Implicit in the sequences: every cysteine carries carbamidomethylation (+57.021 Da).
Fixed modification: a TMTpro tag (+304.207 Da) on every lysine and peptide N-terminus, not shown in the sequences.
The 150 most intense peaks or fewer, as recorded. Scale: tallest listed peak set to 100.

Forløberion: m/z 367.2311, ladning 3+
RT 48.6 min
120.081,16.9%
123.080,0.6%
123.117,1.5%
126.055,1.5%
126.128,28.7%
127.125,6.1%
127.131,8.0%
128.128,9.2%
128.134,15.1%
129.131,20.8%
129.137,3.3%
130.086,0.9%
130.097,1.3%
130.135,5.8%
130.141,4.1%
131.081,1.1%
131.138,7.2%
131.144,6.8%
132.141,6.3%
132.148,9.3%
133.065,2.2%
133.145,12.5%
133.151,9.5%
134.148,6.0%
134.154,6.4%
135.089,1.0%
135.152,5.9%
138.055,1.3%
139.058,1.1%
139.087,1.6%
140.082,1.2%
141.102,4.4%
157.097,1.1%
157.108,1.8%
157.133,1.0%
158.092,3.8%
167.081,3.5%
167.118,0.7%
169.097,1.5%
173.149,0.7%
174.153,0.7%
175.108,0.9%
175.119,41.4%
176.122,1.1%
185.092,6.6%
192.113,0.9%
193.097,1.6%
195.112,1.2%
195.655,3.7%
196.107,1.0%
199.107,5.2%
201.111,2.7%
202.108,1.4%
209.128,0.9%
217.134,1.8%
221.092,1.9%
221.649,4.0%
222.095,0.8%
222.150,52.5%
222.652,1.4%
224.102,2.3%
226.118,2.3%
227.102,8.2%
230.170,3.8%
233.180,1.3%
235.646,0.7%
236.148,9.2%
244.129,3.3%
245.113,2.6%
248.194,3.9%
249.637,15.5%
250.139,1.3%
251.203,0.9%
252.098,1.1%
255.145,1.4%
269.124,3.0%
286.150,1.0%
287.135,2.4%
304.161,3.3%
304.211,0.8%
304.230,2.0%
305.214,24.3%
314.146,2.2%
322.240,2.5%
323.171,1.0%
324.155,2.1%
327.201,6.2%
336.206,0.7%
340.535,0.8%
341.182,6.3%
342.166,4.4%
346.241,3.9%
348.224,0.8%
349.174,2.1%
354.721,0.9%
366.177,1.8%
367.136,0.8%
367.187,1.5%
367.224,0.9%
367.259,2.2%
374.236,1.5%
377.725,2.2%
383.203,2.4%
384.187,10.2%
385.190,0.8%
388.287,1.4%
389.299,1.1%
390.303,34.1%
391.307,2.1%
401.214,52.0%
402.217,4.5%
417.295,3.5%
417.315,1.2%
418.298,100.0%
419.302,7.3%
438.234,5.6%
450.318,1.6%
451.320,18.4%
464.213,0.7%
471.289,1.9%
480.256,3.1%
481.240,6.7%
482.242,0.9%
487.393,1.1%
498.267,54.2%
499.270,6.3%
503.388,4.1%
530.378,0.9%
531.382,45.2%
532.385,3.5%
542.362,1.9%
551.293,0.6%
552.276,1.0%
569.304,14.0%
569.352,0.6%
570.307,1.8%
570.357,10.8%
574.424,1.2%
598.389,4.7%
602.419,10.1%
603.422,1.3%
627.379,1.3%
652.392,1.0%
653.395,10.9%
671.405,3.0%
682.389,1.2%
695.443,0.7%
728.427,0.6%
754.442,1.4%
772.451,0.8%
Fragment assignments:
m/z 418.298: b1
m/z 498.267: y4
m/z 401.214: y3
m/z 531.382: b2
m/z 175.119: y1
m/z 390.303: a1
m/z 126.128: reporter
m/z 305.214: intact tag
m/z 129.131: reporter
m/z 249.637: y4^2
m/z 128.134: reporter
m/z 569.304: y5
m/z 133.145: reporter
m/z 384.187: y3-NH3
m/z 602.419: b3
m/z 133.151: reporter
m/z 132.148: reporter
m/z 128.128: reporter
m/z 227.102: internal PE
m/z 127.131: reporter
m/z 419.302: b1 iso1
m/z 131.138: reporter
m/z 131.144: reporter
m/z 481.240: y4-NH3
m/z 134.154: reporter
m/z 132.141: reporter
m/z 499.270: y4 iso1
m/z 127.125: reporter
m/z 134.148: reporter
m/z 135.152: reporter
m/z 130.135: reporter
m/z 199.107: internal PE-CO
m/z 402.217: y3 iso1
m/z 141.102: internal AP-CO
m/z 130.141: reporter
m/z 503.388: a2
m/z 158.092: y1-NH3
m/z 532.385: b2 iso1
m/z 304.161: y2
m/z 129.137: reporter
m/z 480.256: y4-H2O
m/z 201.111: y3^2
m/z 383.203: y3-H2O
m/z 287.135: y2-NH3
m/z 324.155: internal PPE
m/z 391.307: a1 iso1
m/z 157.108: y1-H2O
m/z 570.307: y5 iso1
m/z 169.097: internal AP
m/z 603.422: b3 iso1
m/z 250.139: y4^2 iso1
m/z 574.424: a3
m/z 195.112: internal PP
m/z 682.389: y6
m/z 176.122: y1 iso1
m/z 286.150: y2-H2O
m/z 552.276: y5-NH3
m/z 482.242: y4-NH3 iso1
m/z 385.190: y3-NH3 iso1
m/z 167.118: internal PP-CO
m/z 551.293: y5-H2O
Suggested sequence: IIAPPER (0.99)
Mods: only the fixed ones | Molecular formula: C44[13C]7H87N11[15N]2O13 | Intensity explained: 71% | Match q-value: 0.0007 | Order not shown by the fragments: none

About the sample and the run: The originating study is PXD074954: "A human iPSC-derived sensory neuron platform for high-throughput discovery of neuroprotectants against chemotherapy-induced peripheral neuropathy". Source species: Homo sapiens. The sample: run type: fraction series; extract: Fe-NTA phosphopeptide enrichment; fraction: 19. enzyme=trypsin. MS instrument: Orbitrap Ascend | fragmentation: HCD.